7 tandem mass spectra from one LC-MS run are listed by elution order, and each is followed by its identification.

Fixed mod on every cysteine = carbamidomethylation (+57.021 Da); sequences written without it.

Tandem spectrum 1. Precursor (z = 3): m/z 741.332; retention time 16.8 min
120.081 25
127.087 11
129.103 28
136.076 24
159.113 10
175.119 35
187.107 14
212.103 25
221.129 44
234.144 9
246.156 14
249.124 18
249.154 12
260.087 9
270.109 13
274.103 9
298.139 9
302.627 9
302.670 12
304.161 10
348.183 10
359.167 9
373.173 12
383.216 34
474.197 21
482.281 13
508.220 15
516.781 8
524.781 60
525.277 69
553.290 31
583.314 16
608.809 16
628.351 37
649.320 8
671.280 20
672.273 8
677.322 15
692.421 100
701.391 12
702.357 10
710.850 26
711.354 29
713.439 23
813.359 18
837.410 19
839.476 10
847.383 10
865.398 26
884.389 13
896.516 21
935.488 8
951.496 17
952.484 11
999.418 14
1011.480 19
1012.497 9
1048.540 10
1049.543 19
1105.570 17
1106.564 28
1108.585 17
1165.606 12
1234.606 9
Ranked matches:
* FRGGCVSTPNFDAAAYCNSK | 90%
Modified residues: only the fixed ones
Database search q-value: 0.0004
Assignments:
120.081 25 Imm-F
127.087 11 n/a
129.103 28 y1-H2O
136.076 24 Imm-Y
159.113 10 n/a
175.119 35 n/a
187.107 14 n/a
212.103 25 n/a
221.129 44 n/a
234.144 9 y2
246.156 14 n/a
249.124 18 n/a
249.154 12 n/a
260.087 9 n/a
270.109 13 n/a
274.103 9 n/a
298.139 9 n/a
302.627 9 n/a
302.670 12 n/a
304.161 10 n/a
348.183 10 y3
359.167 9 n/a
373.173 12 n/a
383.216 34 n/a
474.197 21 n/a
482.281 13 n/a
508.220 15 y4
516.781 8 n/a
524.781 60 n/a
525.277 69 n/a
553.290 31 n/a
583.314 16 n/a
608.809 16 n/a
628.351 37 n/a
649.320 8 a6
671.280 20 y5
672.273 8 n/a
677.322 15 b6
692.421 100 n/a
701.391 12 n/a
702.357 10 n/a
710.850 26 n/a
711.354 29 n/a
713.439 23 n/a
813.359 18 y7
837.410 19 n/a
839.476 10 n/a
847.383 10 b8-H2O
865.398 26 b8
884.389 13 y8
896.516 21 n/a
935.488 8 n/a
951.496 17 n/a
952.484 11 n/a
999.418 14 y9
1011.480 19 n/a
1012.497 9 n/a
1048.540 10 n/a
1049.543 19 n/a
1105.570 17 n/a
1106.564 28 n/a
1108.585 17 n/a
1165.606 12 n/a
1234.606 9 n/a

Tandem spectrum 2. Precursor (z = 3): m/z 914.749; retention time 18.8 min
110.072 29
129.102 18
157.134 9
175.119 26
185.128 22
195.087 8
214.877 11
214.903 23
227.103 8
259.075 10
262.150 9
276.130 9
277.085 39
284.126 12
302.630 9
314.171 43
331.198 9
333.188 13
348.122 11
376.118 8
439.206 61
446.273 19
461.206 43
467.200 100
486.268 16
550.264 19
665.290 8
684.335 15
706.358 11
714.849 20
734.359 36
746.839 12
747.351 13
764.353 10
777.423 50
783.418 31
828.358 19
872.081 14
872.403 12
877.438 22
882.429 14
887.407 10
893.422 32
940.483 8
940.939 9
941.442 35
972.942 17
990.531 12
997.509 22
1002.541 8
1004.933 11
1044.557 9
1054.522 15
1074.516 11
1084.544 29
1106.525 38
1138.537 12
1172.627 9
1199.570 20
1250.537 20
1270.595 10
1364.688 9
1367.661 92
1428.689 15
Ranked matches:
* ANSGHPGLPMGCAPM[Oxidation]GHILYDEVM[Oxidation]R | 90%
Modified residues: oxidation on M15 and oxidation on M24
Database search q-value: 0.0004
Assignments:
110.072 29 Imm-H
129.102 18 n/a
157.134 9 n/a
175.119 26 y1
185.128 22 n/a
195.087 8 n/a
214.877 11 n/a
214.903 23 n/a
227.103 8 n/a
259.075 10 n/a
262.150 9 n/a
276.130 9 n/a
277.085 39 n/a
284.126 12 n/a
302.630 9 b7-NH3^2
314.171 43 n/a
331.198 9 n/a
333.188 13 n/a
348.122 11 n/a
376.118 8 n/a
439.206 61 a5
446.273 19 n/a
461.206 43 n/a
467.200 100 b5
486.268 16 y4-CH4SO
550.264 19 y4
665.290 8 y5
684.335 15 n/a
706.358 11 a8
714.849 20 y12-CH4SO^2
734.359 36 b8
746.839 12 y12^2
747.351 13 n/a
764.353 10 y6-CH4SO
777.423 50 n/a
783.418 31 n/a
828.358 19 y6
872.081 14 n/a
872.403 12 n/a
877.438 22 y7-CH4SO
882.429 14 n/a
887.407 10 n/a
893.422 32 n/a
940.483 8 n/a
940.939 9 n/a
941.442 35 y7
972.942 17 y17-CH4SO^2
990.531 12 y8-CH4SO
997.509 22 n/a
1002.541 8 n/a
1004.933 11 y17^2
1044.557 9 n/a
1054.522 15 y8
1074.516 11 n/a
1084.544 29 n/a
1106.525 38 n/a
1138.537 12 n/a
1172.627 9 n/a
1199.570 20 n/a
1250.537 20 b13
1270.595 10 n/a
1364.688 9 n/a
1367.661 92 n/a
1428.689 15 y12-CH4SO

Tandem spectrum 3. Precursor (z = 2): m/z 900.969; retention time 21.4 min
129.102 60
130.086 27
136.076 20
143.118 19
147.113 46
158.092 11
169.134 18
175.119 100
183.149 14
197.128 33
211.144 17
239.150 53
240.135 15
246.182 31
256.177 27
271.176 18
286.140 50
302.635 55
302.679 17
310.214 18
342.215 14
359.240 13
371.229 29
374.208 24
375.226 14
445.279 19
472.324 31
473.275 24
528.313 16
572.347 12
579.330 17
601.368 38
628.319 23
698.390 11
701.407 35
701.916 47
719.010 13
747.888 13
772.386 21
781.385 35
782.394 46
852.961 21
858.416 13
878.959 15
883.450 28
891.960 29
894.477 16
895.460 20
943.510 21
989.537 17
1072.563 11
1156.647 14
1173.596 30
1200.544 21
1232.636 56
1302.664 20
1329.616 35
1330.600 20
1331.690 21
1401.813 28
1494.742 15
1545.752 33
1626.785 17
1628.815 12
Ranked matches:
* VRGWETENVEEIALR | 99%
Modified residues: none
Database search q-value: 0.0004
Assignments:
129.102 60 n/a
130.086 27 n/a
136.076 20 n/a
143.118 19 n/a
147.113 46 n/a
158.092 11 y1-NH3
169.134 18 n/a
175.119 100 y1
183.149 14 n/a
197.128 33 n/a
211.144 17 n/a
239.150 53 b2-NH3
240.135 15 n/a
246.182 31 n/a
256.177 27 b2
271.176 18 y2-NH3
286.140 50 n/a
302.635 55 n/a
302.679 17 n/a
310.214 18 n/a
342.215 14 y3-NH3
359.240 13 y3
371.229 29 n/a
374.208 24 n/a
375.226 14 n/a
445.279 19 n/a
472.324 31 y4
473.275 24 n/a
528.313 16 n/a
572.347 12 n/a
579.330 17 n/a
601.368 38 y5
628.319 23 b5
698.390 11 n/a
701.407 35 n/a
701.916 47 n/a
719.010 13 n/a
747.888 13 n/a
772.386 21 n/a
781.385 35 n/a
782.394 46 n/a
852.961 21 n/a
858.416 13 b7
878.959 15 n/a
883.450 28 n/a
891.960 29 precursor-H2O^2
894.477 16 n/a
895.460 20 n/a
943.510 21 y8
989.537 17 n/a
1072.563 11 y9
1156.647 14 n/a
1173.596 30 y10
1200.544 21 b10
1232.636 56 n/a
1302.664 20 y11
1329.616 35 b11
1330.600 20 n/a
1331.690 21 n/a
1401.813 28 n/a
1494.742 15 n/a
1545.752 33 y13
1626.785 17 b14
1628.815 12 n/a

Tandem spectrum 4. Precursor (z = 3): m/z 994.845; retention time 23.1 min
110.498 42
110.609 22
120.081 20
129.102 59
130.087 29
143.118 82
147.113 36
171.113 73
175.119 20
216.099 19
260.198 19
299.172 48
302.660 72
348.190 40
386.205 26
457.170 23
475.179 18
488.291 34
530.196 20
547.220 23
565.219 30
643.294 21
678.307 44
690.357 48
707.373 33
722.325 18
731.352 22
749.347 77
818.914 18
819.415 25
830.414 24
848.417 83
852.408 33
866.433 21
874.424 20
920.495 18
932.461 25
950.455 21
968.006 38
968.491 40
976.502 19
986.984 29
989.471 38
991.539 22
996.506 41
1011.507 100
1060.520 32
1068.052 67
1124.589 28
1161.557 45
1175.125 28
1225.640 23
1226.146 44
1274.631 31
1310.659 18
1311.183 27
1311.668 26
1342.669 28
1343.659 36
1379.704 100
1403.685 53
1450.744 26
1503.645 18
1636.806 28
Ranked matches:
* AVQSM[Oxidation]TTLISGLQGEAPSGFAGRPYVGGSK | 99%
Modified residues: oxidation on M5
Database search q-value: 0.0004
Assignments:
110.498 42 n/a
110.609 22 n/a
120.081 20 Imm-F
129.102 59 y1-H2O
130.087 29 y1-NH3
143.118 82 a2
147.113 36 y1
171.113 73 b2
175.119 20 n/a
216.099 19 int QS
260.198 19 n/a
299.172 48 b3
302.660 72 n/a
348.190 40 y4
386.205 26 b4
457.170 23 n/a
475.179 18 n/a
488.291 34 n/a
530.196 20 n/a
547.220 23 n/a
565.219 30 n/a
643.294 21 n/a
678.307 44 n/a
690.357 48 y14^2
707.373 33 y7
722.325 18 n/a
731.352 22 n/a
749.347 77 n/a
818.914 18 y17^2
819.415 25 y17^2 isotope
830.414 24 b8-H2O
848.417 83 b8
852.408 33 n/a
866.433 21 n/a
874.424 20 y18-NH3^2
920.495 18 y9
932.461 25 n/a
950.455 21 n/a
968.006 38 y20^2
968.491 40 n/a
976.502 19 n/a
986.984 29 n/a
989.471 38 n/a
991.539 22 y10
996.506 41 n/a
1011.507 100 y21^2
1060.520 32 n/a
1068.052 67 y22^2
1124.589 28 y23^2
1161.557 45 n/a
1175.125 28 y24^2
1225.640 23 y25^2
1226.146 44 y25^2 isotope
1274.631 31 n/a
1310.659 18 n/a
1311.183 27 n/a
1311.668 26 n/a
1342.669 28 y27^2
1343.659 36 n/a
1379.704 100 y14
1403.685 53 n/a
1450.744 26 y15
1503.645 18 n/a
1636.806 28 y17

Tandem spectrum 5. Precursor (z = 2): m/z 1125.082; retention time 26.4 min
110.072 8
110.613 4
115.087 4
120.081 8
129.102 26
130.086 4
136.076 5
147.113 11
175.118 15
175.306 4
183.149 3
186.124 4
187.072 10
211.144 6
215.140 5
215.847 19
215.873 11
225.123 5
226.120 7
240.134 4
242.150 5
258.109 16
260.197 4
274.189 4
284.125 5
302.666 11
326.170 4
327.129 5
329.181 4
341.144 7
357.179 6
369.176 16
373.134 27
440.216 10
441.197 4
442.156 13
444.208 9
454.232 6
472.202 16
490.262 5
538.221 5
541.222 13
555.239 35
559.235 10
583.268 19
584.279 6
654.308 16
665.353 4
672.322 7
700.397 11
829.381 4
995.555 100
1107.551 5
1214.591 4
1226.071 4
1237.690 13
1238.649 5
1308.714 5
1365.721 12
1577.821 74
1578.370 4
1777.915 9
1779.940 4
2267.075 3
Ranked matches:
* DAADVSLPDGAIEPPTPLSEVR | 90%
Modified residues: none
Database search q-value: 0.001
Assignments:
110.072 8 n/a
110.613 4 n/a
115.087 4 n/a
120.081 8 n/a
129.102 26 n/a
130.086 4 n/a
136.076 5 n/a
147.113 11 n/a
175.118 15 y1
175.306 4 n/a
183.149 3 int LP-CO
186.124 4 n/a
187.072 10 b2
211.144 6 int LP
215.140 5 n/a
215.847 19 n/a
215.873 11 n/a
225.123 5 n/a
226.120 7 n/a
240.134 4 n/a
242.150 5 int GAI
258.109 16 b3
260.197 4 n/a
274.189 4 y2
284.125 5 n/a
302.666 11 n/a
326.170 4 int LPD
327.129 5 n/a
329.181 4 n/a
341.144 7 int PDGA
357.179 6 int AADV
369.176 16 n/a
373.134 27 b4
440.216 10 n/a
441.197 4 n/a
442.156 13 n/a
444.208 9 a5
454.232 6 int PDGAI
472.202 16 b5
490.262 5 y4
538.221 5 n/a
541.222 13 b6-H2O
555.239 35 n/a
559.235 10 b6
583.268 19 int PDGAIE
584.279 6 n/a
654.308 16 b7-H2O
665.353 4 n/a
672.322 7 b7
700.397 11 y6
829.381 4 n/a
995.555 100 y9
1107.551 5 b12-H2O
1214.591 4 n/a
1226.071 4 n/a
1237.690 13 y11
1238.649 5 n/a
1308.714 5 y12
1365.721 12 y13
1577.821 74 y15
1578.370 4 n/a
1777.915 9 y17
1779.940 4 n/a
2267.075 3 n/a

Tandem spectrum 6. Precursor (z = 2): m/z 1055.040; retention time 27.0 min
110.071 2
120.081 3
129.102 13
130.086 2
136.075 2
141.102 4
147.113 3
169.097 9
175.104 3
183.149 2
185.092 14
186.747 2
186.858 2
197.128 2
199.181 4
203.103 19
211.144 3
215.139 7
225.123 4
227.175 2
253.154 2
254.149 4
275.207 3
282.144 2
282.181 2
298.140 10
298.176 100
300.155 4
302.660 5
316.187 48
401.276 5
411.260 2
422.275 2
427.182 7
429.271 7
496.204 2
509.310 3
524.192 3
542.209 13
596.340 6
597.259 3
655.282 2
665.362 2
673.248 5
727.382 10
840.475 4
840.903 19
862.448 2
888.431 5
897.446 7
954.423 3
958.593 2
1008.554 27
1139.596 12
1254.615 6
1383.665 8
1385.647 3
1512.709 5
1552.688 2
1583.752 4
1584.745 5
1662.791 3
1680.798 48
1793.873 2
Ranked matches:
* TTILPAEEDMPAIMSSFKK | 99%
Modified residues: none
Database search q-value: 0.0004
Assignments:
110.071 2 n/a
120.081 3 Imm-F
129.102 13 y1-H2O
130.086 2 y1-NH3
136.075 2 n/a
141.102 4 int PA-CO
147.113 3 y1
169.097 9 int PA
175.104 3 n/a
183.149 2 int LP-CO
185.092 14 b2-H2O
186.747 2 n/a
186.858 2 n/a
197.128 2 int TI-H2O
199.181 4 int IL-CO
203.103 19 b2
211.144 3 int LP
215.139 7 int TI
225.123 4 n/a
227.175 2 int IL
253.154 2 n/a
254.149 4 n/a
275.207 3 y2
282.144 2 n/a
282.181 2 int LPA
298.140 10 int PAE
298.176 100 b3-H2O
300.155 4 n/a
302.660 5 n/a
316.187 48 b3
401.276 5 a4
411.260 2 b4-H2O
422.275 2 y3
427.182 7 int PAEE
429.271 7 b4
496.204 2 n/a
509.310 3 y4
524.192 3 n/a
542.209 13 int PAEED
596.340 6 y5
597.259 3 n/a
655.282 2 n/a
665.362 2 n/a
673.248 5 int PAEEDM
727.382 10 y6
840.475 4 n/a
840.903 19 y15^2
862.448 2 n/a
888.431 5 y16-H2O^2
897.446 7 y16^2
954.423 3 n/a
958.593 2 n/a
1008.554 27 y9
1139.596 12 y10
1254.615 6 y11
1383.665 8 y12
1385.647 3 n/a
1512.709 5 y13
1552.688 2 n/a
1583.752 4 y14
1584.745 5 y14 isotope
1662.791 3 y15-H2O
1680.798 48 y15
1793.873 2 y16

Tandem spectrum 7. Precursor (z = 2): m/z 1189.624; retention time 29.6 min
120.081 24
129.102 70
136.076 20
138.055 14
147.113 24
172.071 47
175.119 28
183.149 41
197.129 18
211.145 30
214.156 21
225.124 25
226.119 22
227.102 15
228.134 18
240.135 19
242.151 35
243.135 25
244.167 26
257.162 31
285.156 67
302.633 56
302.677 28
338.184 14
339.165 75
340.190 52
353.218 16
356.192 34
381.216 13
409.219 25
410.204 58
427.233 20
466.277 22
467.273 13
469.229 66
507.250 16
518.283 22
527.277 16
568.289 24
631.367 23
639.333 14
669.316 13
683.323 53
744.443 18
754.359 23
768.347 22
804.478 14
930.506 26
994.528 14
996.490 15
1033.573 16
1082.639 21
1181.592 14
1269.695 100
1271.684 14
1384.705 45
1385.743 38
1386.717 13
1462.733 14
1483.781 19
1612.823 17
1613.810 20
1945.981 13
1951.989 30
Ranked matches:
* QLNAPLEEVDPEIADIIELEK | 99%
Modified residues: none
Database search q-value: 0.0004
Assignments:
120.081 24 n/a
129.102 70 y1-H2O
136.076 20 n/a
138.055 14 n/a
147.113 24 y1
172.071 47 n/a
175.119 28 n/a
183.149 41 n/a
197.129 18 n/a
211.145 30 n/a
214.156 21 a2
225.124 25 b2-NH3
226.119 22 n/a
227.102 15 n/a
228.134 18 n/a
240.135 19 n/a
242.151 35 b2
243.135 25 n/a
244.167 26 n/a
257.162 31 n/a
285.156 67 n/a
302.633 56 n/a
302.677 28 n/a
338.184 14 b3-H2O
339.165 75 b3-NH3
340.190 52 n/a
353.218 16 n/a
356.192 34 b3
381.216 13 n/a
409.219 25 b4-H2O
410.204 58 b4-NH3
427.233 20 b4
466.277 22 n/a
467.273 13 n/a
469.229 66 int PLEE
507.250 16 b5-NH3
518.283 22 y4
527.277 16 n/a
568.289 24 n/a
631.367 23 y5
639.333 14 int PEIADI
669.316 13 n/a
683.323 53 int PLEEVD
744.443 18 y6
754.359 23 n/a
768.347 22 n/a
804.478 14 n/a
930.506 26 y8
994.528 14 b9
996.490 15 n/a
1033.573 16 n/a
1082.639 21 n/a
1181.592 14 n/a
1269.695 100 y11
1271.684 14 n/a
1384.705 45 y12
1385.743 38 n/a
1386.717 13 n/a
1462.733 14 n/a
1483.781 19 y13
1612.823 17 y14
1613.810 20 n/a
1945.981 13 n/a
1951.989 30 y17

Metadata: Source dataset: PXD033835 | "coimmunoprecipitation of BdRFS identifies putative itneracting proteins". The sample comes from Brachypodium distachyon. The study looks for proteins that interact with the Brachypodium distachyon Regulator of Stress and Flowering protein (BdRFS) in healthy leaf tissue. An N-terminally His-SUMO-tagged BdRFS, truncated by its first 45 residues to make it soluble, was used as bait for co-immunoprecipitation, and the eluted proteins were identified by LC-MS/MS. Protein digestion was performed with trypsin. Which instrument and fragmentation? Q Exactive HF and HCD.